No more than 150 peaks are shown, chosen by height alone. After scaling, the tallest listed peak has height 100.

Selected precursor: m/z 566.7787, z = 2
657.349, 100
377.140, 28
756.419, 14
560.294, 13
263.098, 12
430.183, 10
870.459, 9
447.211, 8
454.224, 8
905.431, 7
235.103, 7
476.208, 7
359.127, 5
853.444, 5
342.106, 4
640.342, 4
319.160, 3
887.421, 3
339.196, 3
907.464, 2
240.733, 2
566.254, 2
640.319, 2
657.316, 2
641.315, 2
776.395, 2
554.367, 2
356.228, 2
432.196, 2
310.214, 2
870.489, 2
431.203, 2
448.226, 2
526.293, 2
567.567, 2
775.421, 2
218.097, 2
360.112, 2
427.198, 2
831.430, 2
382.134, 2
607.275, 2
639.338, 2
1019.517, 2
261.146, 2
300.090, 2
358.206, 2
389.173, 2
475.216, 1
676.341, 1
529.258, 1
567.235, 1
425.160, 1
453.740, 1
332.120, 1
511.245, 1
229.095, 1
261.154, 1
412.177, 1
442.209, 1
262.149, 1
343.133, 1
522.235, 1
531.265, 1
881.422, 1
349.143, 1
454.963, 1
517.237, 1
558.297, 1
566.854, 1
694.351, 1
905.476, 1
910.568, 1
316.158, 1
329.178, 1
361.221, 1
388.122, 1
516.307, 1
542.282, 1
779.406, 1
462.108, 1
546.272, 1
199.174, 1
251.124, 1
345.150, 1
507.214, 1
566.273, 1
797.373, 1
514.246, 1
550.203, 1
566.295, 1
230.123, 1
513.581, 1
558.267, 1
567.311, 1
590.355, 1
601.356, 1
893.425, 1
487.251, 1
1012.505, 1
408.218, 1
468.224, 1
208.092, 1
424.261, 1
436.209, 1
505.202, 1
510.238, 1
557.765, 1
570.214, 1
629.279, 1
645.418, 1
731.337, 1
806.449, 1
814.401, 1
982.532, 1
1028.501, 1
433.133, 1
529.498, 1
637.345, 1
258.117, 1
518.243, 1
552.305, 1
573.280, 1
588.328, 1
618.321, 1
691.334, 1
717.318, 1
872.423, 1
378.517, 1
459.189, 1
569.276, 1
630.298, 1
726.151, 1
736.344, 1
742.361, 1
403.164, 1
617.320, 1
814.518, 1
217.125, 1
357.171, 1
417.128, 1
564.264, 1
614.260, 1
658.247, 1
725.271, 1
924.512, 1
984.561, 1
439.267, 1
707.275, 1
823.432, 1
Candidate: DFNVPLQDGK
Certainty: confident, 99%
PTMs: none; Elemental formula: C50H77N13O17; Precursor mass error: -11.6 ppm; Share of listed intensity explained: 60%; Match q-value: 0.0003; Neutral mass: 1131.543 Da; Residues whose order the peaks leave open: D1-F2, D8-K10
Ions assigned:
* 235.103 = a2
* 263.098 = b2
* 319.160 = y3
* 329.178 = y6++
* 339.196 = int. PLQ
* 349.143 = a3
* 357.171 = int. LQD
* 359.127 = b3-H2O
* 360.112 = b3-NH3
* 377.140 = b3
* 430.183 = y4-NH3
* 447.211 = y4
* 454.224 = int. PLQD
* 459.189 = b4-NH3
* 476.208 = b4
* 511.245 = int. PLQDG
* 542.282 = y5-H2O
* 557.765 = prec-H2O++
* 558.267 = prec-NH3++
* 560.294 = y5
* 639.338 = y6-H2O
* 640.319 = y6-NH3
* 657.349 = y6
* 756.419 = y7
* 797.373 = b7-NH3
* 814.401 = b7
* 853.444 = y8-NH3
* 870.459 = y8

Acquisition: Protein cleavage by trypsin.